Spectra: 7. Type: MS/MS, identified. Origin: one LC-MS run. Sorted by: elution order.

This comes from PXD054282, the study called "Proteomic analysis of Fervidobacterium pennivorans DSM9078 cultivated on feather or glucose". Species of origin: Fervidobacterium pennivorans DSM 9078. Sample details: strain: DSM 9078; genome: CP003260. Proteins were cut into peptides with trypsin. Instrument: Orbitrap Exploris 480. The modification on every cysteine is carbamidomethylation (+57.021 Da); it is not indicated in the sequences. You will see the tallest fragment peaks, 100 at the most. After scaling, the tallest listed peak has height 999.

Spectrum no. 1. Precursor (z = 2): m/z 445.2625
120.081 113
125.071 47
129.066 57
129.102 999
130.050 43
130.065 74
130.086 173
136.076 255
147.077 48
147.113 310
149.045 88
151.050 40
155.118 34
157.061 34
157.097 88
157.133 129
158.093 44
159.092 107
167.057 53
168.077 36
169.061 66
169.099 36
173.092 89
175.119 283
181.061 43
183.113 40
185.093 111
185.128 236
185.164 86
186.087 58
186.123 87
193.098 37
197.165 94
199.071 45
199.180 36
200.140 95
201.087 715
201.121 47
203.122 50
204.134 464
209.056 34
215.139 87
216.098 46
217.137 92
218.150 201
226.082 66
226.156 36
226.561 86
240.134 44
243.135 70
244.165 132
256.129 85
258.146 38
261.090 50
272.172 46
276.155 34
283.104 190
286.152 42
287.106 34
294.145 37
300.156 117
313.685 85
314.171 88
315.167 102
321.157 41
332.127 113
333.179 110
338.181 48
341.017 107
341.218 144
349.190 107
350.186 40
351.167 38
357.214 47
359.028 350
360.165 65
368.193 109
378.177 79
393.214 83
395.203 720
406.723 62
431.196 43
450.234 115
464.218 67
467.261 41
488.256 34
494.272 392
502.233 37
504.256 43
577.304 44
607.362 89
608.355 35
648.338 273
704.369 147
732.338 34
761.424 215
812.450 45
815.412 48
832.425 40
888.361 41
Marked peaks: {"147.113": "y1", "218.150": "y2", "349.190": "y3", "464.218": "y4", "577.304": "y5", "648.338": "y6", "761.424": "y7", "129.102": "y1-H2O", "130.086": "y1-NH3", "200.140": "y2-H2O", "201.121": "y2-NH3"}
Putative peptide: KLAIDMAK
Match probability: 0.90

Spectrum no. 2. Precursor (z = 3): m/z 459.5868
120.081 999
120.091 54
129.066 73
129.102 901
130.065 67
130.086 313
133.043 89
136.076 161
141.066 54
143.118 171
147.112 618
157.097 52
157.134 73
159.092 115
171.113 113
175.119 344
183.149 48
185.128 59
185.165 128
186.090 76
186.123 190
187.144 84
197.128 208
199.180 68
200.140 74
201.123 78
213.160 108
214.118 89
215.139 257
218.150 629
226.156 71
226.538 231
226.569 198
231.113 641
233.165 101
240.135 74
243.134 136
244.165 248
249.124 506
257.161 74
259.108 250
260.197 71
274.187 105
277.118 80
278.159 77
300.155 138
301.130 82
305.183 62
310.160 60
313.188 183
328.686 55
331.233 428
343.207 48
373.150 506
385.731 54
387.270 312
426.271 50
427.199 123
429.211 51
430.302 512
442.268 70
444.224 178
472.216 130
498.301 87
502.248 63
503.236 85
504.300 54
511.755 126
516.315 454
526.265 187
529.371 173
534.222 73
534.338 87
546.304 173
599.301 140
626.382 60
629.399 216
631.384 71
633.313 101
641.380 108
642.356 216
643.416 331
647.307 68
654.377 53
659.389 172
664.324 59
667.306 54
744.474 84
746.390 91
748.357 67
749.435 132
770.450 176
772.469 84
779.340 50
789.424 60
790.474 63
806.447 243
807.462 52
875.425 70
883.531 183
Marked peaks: {"175.119": "y1", "274.187": "y2", "387.270": "y3", "516.315": "y4", "629.399": "y5", "534.222": "b4", "647.307": "b5", "748.357": "b6", "257.161": "y2-NH3", "498.301": "y4-H2O"}
Putative peptide: M(+15.99)EKEITLELVR
Match probability: 0.90
Another precursor seems to contribute: EFNVVIAK, 2+, precursor 460.26. Ions: y1 147.112, y2 218.150, b2 277.118, y3 331.233, y4 430.302, y5 529.371, y6 643.416

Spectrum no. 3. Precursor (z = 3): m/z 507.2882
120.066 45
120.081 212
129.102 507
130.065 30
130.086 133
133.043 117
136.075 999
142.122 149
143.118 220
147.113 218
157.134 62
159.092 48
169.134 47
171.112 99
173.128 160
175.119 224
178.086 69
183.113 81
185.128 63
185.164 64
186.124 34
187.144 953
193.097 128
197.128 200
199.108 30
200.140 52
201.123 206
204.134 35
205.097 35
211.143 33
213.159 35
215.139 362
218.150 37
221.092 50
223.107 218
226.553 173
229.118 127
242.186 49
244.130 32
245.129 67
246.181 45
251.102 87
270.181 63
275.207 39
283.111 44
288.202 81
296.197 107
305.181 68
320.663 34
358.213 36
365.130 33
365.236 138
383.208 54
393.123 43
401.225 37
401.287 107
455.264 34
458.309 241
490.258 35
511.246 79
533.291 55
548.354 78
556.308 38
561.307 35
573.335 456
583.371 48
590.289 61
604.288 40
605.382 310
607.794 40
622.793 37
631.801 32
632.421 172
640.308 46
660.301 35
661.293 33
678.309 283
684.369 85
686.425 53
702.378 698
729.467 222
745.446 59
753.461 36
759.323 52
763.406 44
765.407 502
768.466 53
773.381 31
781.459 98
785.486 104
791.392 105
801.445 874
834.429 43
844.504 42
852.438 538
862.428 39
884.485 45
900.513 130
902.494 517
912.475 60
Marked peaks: {"147.113": "y1", "275.207": "y2", "729.467": "y6", "365.236": "y6 2+", "200.140": "b2", "678.309": "b6", "791.392": "b7", "129.102": "y1-H2O", "130.086": "y1-NH3", "183.113": "b2-NH3", "660.301": "b6-H2O", "773.381": "b7-H2O", "120.081": "immonium F"}
Putative peptide: KAFESDIPPFLKK
Match probability: 0.90

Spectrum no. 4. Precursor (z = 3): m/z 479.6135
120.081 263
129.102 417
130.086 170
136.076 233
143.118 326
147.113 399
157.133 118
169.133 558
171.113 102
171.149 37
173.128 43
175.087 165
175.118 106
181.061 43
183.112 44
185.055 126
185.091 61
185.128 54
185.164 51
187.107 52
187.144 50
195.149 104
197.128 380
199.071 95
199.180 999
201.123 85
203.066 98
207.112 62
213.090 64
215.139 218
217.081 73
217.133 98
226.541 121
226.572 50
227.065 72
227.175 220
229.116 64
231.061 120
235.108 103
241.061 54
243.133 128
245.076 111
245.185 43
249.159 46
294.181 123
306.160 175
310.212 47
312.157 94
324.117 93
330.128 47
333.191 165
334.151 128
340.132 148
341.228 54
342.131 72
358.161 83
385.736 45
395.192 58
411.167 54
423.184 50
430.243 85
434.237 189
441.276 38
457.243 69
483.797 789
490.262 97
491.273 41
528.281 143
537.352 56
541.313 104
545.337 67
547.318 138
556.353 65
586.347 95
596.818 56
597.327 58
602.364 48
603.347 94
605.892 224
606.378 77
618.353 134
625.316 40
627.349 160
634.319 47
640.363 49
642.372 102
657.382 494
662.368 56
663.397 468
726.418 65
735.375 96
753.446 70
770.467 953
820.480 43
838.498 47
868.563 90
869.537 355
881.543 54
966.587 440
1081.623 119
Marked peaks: {"147.113": "y1", "333.191": "y2", "430.243": "y3", "586.347": "y4", "657.382": "y5", "770.467": "y6", "385.736": "y6 2+", "869.537": "y7", "966.587": "y8", "483.797": "y8 2+", "1081.623": "y9", "541.313": "y9 2+", "662.368": "y11 2+", "227.175": "b2", "129.102": "y1-H2O", "130.086": "y1-NH3", "207.112": "y3-NH3 2+", "753.446": "y6-NH3", "199.180": "a2", "310.212": "int. PVI", "312.157": "int. DPV", "324.117": "int. EDP-H2O", "341.228": "int. IAR", "342.131": "int. EDP", "358.161": "int. LED", "537.352": "int. PVIAR"}
Putative peptide: LLEDPVIARPWK
Match probability: 0.99
Another precursor seems to contribute: DDVVAYFK, 2+, precursor 478.74. Ions: b2 231.061, y2 294.181, b3 330.128, y3 457.243, y4 528.281, y5 627.349, y6 726.418

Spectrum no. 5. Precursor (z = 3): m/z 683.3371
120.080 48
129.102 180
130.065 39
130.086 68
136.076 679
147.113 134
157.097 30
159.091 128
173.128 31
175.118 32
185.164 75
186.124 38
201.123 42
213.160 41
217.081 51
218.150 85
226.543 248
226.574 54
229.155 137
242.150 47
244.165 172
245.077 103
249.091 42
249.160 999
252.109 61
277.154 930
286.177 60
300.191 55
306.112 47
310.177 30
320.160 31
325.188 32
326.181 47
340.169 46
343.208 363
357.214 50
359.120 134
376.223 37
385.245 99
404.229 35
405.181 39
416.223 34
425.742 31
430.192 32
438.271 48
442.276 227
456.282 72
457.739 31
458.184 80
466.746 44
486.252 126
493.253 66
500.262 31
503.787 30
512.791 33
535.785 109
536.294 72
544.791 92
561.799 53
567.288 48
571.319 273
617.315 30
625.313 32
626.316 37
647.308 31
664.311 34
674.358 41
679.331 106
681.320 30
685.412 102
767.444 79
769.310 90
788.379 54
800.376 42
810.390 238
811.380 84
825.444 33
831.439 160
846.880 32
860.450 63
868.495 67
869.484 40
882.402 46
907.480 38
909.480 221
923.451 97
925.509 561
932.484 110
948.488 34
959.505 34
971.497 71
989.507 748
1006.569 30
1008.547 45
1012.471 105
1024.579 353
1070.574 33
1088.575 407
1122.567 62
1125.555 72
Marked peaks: {"147.113": "y1", "244.165": "y2", "1012.471": "y9", "1125.555": "y10", "252.109": "b2", "493.253": "b4", "679.331": "b5", "340.169": "b5 2+", "923.451": "b7", "129.102": "y1-H2O", "130.086": "y1-NH3", "159.091": "immonium W"}
Putative peptide: HNQLWMIISDSHDNIPK
Match probability: 0.90

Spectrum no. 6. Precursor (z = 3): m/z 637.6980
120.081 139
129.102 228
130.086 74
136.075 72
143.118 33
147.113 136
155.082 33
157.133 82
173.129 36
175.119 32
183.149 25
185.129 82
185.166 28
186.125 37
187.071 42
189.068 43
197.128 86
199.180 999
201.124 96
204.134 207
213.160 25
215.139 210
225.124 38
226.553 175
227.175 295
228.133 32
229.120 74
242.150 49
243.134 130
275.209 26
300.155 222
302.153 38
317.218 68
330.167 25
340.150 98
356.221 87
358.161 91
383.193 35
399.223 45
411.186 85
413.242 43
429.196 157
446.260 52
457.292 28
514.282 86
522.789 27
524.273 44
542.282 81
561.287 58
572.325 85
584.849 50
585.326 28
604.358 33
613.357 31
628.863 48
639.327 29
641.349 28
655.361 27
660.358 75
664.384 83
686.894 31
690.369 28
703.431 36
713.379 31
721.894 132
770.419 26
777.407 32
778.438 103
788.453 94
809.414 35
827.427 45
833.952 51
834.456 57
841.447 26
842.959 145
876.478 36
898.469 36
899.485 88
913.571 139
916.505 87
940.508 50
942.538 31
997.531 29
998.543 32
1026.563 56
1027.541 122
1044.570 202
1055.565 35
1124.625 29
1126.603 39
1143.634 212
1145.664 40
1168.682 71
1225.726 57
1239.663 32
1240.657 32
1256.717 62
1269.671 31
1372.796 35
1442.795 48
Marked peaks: {"147.113": "y1", "204.134": "y2", "317.218": "y3", "446.260": "y4", "561.287": "y5", "660.358": "y6", "788.453": "y7", "916.505": "y8", "1044.570": "y9", "522.789": "y9 2+", "1143.634": "y10", "572.325": "y10 2+", "1256.717": "y11", "628.863": "y11 2+", "664.384": "y12 2+", "1442.795": "y13", "721.894": "y13 2+", "778.438": "y14 2+", "842.959": "y15 2+", "227.175": "b2", "356.221": "b3", "655.361": "b6", "129.102": "y1-H2O", "130.086": "y1-NH3", "186.125": "y2-H2O", "1026.563": "y9-H2O", "1027.541": "y9-NH3", "514.282": "y9-NH3 2+", "1126.603": "y10-NH3", "713.379": "y13-NH3 2+", "833.952": "y15-H2O 2+", "834.456": "y15-NH3 2+", "199.180": "a2", "185.166": "int. LV-CO", "187.071": "int. DA", "201.124": "int. ID-CO", "213.160": "int. LV", "215.139": "int. IE-CO", "225.124": "int. IE-H2O", "228.133": "int. VQ", "229.120": "int. ID", "243.134": "int. IE", "340.150": "int. EID-H2O", "358.161": "int. EID", "399.223": "int. DALV", "429.196": "int. EIDA"}
Putative peptide: LIEIDALVQQKVDELGK
Match probability: 0.99
Another precursor seems to contribute: IADIEVTLDIHDSDILK, 3+, precursor 637.34. Ions: b2 185.129, b3 300.155, b4 413.242, b5 542.282, b6 641.349, y6 690.369, y7 827.427, y8 940.508, y11 1269.671

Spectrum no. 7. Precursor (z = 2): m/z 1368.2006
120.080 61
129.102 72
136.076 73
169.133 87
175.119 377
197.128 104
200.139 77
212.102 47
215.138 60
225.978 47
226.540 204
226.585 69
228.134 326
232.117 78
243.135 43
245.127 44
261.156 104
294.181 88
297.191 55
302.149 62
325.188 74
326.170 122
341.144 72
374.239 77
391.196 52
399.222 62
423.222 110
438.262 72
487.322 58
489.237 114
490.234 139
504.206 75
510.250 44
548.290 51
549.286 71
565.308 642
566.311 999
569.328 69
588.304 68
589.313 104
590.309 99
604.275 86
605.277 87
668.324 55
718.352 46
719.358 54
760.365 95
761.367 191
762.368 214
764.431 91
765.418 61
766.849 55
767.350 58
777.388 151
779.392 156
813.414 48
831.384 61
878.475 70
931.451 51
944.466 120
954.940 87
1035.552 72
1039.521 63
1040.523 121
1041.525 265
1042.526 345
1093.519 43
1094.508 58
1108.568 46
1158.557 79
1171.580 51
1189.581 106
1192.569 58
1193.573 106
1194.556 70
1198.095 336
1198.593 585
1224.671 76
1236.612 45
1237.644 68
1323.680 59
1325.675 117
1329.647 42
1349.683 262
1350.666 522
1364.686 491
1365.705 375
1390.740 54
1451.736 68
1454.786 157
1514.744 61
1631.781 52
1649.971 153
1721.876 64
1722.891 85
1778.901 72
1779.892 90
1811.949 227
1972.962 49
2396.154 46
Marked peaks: {"261.156": "y2", "374.239": "y3", "487.322": "y4", "764.431": "y6", "1108.568": "y9", "1237.644": "y10", "1451.736": "y12", "1972.962": "y17", "1198.095": "y21 2+", "228.134": "b3", "1171.580": "b12", "129.102": "y1-H2O", "1189.581": "y21-NH3 2+", "200.139": "a3", "136.076": "immonium Y", "1198.593": "y21 2+ 13C"}
Putative peptide: GGILPPVESGTYIVDENMVNYLINK
Match probability: 0.90